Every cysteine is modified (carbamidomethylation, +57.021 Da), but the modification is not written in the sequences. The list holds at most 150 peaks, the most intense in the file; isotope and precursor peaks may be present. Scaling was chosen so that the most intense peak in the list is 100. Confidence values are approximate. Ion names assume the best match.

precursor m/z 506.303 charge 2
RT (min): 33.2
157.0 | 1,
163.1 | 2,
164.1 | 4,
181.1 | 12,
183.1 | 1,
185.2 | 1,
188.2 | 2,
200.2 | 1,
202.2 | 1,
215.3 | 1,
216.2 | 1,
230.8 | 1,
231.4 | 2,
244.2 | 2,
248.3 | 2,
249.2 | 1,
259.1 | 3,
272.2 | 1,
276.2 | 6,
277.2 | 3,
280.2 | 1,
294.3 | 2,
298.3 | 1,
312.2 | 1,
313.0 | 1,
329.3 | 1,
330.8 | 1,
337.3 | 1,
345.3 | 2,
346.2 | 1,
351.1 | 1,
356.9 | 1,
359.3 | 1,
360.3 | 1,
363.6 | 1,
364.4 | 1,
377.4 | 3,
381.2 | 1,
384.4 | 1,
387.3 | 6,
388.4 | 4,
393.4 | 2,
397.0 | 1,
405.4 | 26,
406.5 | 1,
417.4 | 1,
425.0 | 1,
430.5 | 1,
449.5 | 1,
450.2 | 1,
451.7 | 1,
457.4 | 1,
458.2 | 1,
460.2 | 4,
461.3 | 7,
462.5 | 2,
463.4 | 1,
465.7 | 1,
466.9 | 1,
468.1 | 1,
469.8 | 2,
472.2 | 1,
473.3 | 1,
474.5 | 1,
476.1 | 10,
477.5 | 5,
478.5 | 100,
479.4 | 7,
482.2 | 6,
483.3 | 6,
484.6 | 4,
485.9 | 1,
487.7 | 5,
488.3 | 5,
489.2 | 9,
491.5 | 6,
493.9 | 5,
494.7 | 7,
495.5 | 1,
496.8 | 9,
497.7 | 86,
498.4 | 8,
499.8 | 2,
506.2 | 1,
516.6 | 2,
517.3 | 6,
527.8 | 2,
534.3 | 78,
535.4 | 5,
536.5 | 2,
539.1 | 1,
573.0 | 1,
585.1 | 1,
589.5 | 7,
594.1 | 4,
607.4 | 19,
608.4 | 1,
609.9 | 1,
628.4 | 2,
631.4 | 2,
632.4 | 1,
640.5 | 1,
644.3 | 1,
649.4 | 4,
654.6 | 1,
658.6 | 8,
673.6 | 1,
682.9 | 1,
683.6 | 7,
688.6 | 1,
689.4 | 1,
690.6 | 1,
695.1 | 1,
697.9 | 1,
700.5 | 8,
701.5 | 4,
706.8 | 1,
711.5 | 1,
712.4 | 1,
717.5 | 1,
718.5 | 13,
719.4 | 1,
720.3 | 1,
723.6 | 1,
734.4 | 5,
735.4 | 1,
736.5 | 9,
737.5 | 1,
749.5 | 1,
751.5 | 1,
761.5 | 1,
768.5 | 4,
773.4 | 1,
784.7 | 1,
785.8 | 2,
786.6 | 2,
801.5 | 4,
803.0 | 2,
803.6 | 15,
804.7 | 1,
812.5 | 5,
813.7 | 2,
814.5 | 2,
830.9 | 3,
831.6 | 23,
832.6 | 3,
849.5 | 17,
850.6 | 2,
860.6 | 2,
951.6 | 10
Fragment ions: 181.1 [y(1)] | 294.3 [y(2)] | 478.5 [y(4)] | 607.4 [y(5)] | 736.5 [y(6)] | 849.5 [y(7)] | 405.4 [b(3)] | 534.3 [b(4)] | 631.4 [b(5)] | 718.5 [b(6)] | 831.6 [b(7)] | 163.1 [y(1)-18] | 461.3 [y(4)-17] | 589.5 [y(5)-18] | 387.3 [b(3)-18] | 517.3 [b(4)-17] | 700.5 [b(6)-18] | 814.5 [b(7)-17] | 377.4 [a(3)] | 803.6 [a(7)] | 497.7 [parent-18^2] | 406.5 [b(3)+i] | 479.4 [y(4)+i] | 535.4 [b(4)+i] | 608.4 [y(5)+i] | 632.4 [b(5)+i] | 719.4 [b(6)+i] | 737.5 [y(6)+i] | 850.6 [y(7)+i]
Suggested sequence: R[+6.0201]LEEPSLR[+6.0201] (prob. 99%)
Calculated monoisotopic mass: 1010.5912 Da; Explained intensity: 64%

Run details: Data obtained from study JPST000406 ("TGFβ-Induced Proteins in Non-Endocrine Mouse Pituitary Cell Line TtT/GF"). This sample is of Mus musculus origin. Experimental condition: strain: TtT/GF; material: cultured cells; silac mix: vehicle (light) and SB431542 TGFβ receptor I inhibitor (heavy); fraction: fraction 10. The peptides result from digestion with trypsin. Acquisition instrument: LTQ Orbitrap. Fragment masses are of low resolution, good to about 0.5 m/z.